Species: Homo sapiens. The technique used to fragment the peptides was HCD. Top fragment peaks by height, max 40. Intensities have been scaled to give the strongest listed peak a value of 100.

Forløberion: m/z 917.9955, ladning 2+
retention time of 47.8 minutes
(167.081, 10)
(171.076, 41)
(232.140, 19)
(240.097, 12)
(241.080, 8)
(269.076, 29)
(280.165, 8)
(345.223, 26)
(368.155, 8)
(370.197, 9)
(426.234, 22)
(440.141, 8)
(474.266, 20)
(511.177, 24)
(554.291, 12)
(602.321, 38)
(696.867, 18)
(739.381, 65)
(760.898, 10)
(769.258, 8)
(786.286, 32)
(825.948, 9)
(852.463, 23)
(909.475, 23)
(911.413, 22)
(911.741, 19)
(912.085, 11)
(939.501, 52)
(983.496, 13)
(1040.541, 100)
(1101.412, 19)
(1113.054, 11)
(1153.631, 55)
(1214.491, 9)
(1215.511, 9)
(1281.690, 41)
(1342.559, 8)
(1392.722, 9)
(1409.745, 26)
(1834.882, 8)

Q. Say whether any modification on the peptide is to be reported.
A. None to report.

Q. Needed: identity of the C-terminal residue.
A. R, that is, arginine.

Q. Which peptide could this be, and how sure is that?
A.
- PSLQQQITSLHQELGR: confident, 99%

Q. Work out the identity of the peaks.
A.
167.081 b2-H2O
232.140 y2
280.165 b3-H2O
345.223 y3
426.234 b4
474.266 y4
554.291 b5
602.321 y5
696.867 y12-NH3^2+
739.381 y6
760.898 y13-NH3^2+
825.948 y14^2+
852.463 y7
909.475 precursor-NH3^2+
939.501 y8
983.496 b9
1040.541 y9
1153.631 y10
1281.690 y11
1392.722 y12-NH3
1409.745 y12

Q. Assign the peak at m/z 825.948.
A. The ion at m/z 825.948 is y14^2+, corresponding to the last 14 residues (LQQQITSLHQELGR), charge 2+.

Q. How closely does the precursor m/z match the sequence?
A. Referenced to the computed m/z of 917.9921, the error is +3.7 ppm.

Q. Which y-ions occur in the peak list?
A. y2, y3, y4, y5, y6, y7, y8, y9, y10, y11, y12 and y14.